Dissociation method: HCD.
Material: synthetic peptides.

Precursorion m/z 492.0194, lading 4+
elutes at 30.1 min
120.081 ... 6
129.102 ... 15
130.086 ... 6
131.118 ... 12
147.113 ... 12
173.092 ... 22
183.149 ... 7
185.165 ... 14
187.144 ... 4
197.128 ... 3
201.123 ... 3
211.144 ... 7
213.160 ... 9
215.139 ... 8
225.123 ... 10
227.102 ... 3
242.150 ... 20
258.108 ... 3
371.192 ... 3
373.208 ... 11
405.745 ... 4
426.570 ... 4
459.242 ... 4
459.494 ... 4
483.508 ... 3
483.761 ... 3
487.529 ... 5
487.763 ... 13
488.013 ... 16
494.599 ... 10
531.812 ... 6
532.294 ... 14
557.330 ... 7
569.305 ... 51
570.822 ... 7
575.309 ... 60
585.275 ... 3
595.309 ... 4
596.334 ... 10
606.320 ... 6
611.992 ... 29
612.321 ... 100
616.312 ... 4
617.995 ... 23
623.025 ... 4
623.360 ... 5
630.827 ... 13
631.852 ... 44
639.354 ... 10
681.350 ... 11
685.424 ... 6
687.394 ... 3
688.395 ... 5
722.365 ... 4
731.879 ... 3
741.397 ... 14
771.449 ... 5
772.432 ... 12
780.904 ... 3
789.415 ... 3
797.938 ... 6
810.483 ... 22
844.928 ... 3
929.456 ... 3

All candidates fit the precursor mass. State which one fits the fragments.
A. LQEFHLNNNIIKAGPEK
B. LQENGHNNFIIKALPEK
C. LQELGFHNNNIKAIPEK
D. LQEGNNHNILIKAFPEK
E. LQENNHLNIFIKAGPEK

Selected: C, LQELGFHNNNIKAIPEK.

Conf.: very strong
Assignments: 120.081 imm(F) | 129.102 y(1)-H2O | 130.086 y(1)-NH3 | 147.113 y(1) | 225.123 b(2)-NH3 | 242.150 b(2) | 371.192 b(3) | 373.208 y(3) | 426.570 y(11)^3 | 487.763 prec-NH3^4 | 488.013 prec-NH3^4 iso1 | 494.599 y(13)^3 | 532.294 y(14)^3 | 557.330 y(5) | 570.822 y(10)^2 | 575.309 y(15)^3 | 617.995 y(16)^3 | 639.354 y(11)^2 | 685.424 y(6) | 731.879 b(13)-NH3^2 | 741.397 y(13)^2 | 797.938 y(14)^2